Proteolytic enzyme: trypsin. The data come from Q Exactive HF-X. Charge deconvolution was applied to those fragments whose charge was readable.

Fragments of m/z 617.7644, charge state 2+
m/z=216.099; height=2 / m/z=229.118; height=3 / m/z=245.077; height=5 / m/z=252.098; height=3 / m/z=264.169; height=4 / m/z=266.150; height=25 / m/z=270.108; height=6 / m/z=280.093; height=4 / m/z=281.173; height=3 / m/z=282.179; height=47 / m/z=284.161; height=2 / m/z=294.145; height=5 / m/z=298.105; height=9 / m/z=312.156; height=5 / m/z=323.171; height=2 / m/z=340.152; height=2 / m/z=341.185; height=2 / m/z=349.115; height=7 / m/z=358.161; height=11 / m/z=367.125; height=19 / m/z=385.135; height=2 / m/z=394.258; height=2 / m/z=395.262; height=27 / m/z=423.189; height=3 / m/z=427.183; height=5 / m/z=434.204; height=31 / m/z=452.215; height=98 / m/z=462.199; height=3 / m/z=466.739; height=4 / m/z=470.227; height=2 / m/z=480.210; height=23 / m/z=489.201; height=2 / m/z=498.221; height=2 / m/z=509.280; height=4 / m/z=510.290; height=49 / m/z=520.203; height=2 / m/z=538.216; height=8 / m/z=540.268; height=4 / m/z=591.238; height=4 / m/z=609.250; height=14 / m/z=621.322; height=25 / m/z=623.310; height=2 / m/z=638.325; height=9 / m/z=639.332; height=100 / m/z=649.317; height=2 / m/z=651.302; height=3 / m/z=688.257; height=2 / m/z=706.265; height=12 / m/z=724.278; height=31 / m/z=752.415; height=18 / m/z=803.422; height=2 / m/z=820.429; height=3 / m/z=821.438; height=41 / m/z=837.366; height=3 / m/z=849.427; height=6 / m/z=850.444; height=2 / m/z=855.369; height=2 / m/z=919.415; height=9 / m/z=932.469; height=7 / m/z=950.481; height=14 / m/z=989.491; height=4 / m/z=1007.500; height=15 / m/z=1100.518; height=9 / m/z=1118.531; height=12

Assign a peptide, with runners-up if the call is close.
EGES[+79.9663]LEDLMK[+4.0251]
Conf.: 0.99

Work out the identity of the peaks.
229.118 DL internal; 245.077 ED internal; 264.169 y(2)-H2O; 282.179 y(2); 298.105 b(3)-H2O; 340.152 LED-H2O internal; 358.161 LED internal; 385.135 b(4)-H3PO4; 395.262 y(3); 489.201 EDLM internal; 498.221 b(5)-H3PO4; 510.290 y(4); 609.250 parent-NH3++; 621.322 y(5)-H2O; 639.332 y(5); 752.415 y(6); 821.438 y(7)-H3PO4; 855.369 b(8)-H3PO4; 919.415 y(7); 950.481 y(8)-H3PO4; 1007.500 y(9)-H3PO4

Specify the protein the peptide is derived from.
Plastin-2 (LCP1, P13796), residues 254 to 263.

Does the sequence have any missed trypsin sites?
No missed sites.

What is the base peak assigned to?
m/z: 639.332 | Ion: y(5) | Description: the last 5 residues (EDLMK), charge 1+

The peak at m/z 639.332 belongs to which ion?
m/z 639.332 is assigned as y(5), that is, the last 5 residues (EDLMK), charge 1+.